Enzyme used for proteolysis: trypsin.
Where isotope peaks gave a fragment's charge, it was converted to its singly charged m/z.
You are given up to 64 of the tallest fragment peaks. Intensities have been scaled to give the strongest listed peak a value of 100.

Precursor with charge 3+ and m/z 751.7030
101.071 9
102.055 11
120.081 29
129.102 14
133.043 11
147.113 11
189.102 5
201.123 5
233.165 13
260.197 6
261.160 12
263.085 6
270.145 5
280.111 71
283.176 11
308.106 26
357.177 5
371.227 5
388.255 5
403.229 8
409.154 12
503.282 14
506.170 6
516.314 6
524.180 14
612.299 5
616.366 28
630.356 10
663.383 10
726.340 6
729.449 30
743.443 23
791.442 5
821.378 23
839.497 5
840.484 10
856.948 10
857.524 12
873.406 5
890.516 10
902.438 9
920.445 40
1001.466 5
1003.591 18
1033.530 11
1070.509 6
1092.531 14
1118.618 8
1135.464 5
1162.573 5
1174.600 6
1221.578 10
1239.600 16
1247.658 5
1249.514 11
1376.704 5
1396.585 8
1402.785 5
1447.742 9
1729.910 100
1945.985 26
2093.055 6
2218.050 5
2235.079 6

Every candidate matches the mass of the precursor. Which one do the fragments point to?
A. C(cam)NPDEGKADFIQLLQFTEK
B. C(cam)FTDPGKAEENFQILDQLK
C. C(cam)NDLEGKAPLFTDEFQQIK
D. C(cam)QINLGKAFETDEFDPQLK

B - C(cam)FTDPGKAEENFQILDQLK. Totals of matched b and y ions: 3 for A, 19 for B, 6 for C and 6 for D.

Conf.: 99%
Peak assignments:
  101.071 Q immonium
  102.055 E immonium
  120.081 F immonium
  129.102 y1-H2O
  133.043 a1
  147.113 y1
  260.197 y2
  280.111 a2
  283.176 PGK internal
  308.106 b2
  357.177 LDQ internal
  371.227 y3-NH3
  388.255 y3
  409.154 b3
  503.282 y4
  506.170 b4-H2O
  524.180 b4
  612.299 PGKAEE internal
  616.366 y5
  729.449 y6
  839.497 y7-H2O
  840.484 y7-NH3
  856.948 y15-NH3++
  1118.618 y9
  1135.464 b10
  1247.658 y10
  1249.514 b11
  1376.704 y11
  1396.585 b12
  1447.742 y12
  1729.910 y15
  1945.985 y17
  2093.055 y18